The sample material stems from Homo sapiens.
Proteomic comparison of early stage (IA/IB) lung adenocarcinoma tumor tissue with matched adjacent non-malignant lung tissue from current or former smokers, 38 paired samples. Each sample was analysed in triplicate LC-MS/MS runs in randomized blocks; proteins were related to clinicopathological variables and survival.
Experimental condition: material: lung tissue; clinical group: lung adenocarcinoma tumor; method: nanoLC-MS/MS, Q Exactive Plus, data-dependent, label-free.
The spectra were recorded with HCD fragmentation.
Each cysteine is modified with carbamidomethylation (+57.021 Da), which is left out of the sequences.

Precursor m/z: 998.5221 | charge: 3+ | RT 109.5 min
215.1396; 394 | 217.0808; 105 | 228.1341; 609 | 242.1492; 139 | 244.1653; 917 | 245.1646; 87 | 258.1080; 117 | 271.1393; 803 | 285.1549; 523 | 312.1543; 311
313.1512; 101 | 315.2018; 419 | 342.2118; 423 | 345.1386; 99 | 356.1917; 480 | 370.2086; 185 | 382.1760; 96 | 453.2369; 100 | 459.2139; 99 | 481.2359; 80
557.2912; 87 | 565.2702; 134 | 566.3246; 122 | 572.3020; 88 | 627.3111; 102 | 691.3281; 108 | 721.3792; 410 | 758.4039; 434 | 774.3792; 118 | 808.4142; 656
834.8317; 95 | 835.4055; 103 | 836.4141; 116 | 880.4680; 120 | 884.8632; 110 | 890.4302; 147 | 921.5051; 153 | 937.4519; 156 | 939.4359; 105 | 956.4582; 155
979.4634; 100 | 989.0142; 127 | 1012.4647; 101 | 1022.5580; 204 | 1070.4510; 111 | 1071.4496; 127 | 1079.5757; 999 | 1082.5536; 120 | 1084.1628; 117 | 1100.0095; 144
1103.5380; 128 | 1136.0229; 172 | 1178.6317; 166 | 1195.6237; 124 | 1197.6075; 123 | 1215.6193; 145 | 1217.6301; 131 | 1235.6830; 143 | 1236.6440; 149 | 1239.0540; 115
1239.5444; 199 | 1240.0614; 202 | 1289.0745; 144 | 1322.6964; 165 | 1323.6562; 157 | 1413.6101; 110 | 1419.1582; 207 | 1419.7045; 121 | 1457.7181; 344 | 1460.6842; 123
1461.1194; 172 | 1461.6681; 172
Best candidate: NLGAPIGSGLSDLFDLTSGVGTLSGSYVAPK (0.99)
Mods: none; Chemical formula: C133H213N33O45; Theoretical neutral mass: 2992.5393 Da; Bond coverage: 18 of 30; Order not shown by the fragments: N1-L2, G7-D12, F14-D15, L16-T17, G25-V28, P30-K31
Fragment annotation:
y11 1079.5757
y2 244.1653
y8 808.4142
b2 228.1341
b3 285.1549
b4 356.1917
y3 315.2018
y7 721.3792
LT internal 215.1396
b15 1457.7181
y10 1022.5580
y12 1178.6317
y14 1322.6964
y9 921.5051
y13 1235.6830
LGA internal 242.1492
y13-H2O 1217.6301
b13 1195.6237
b6 566.3246
b12 1082.5536
b5 453.2369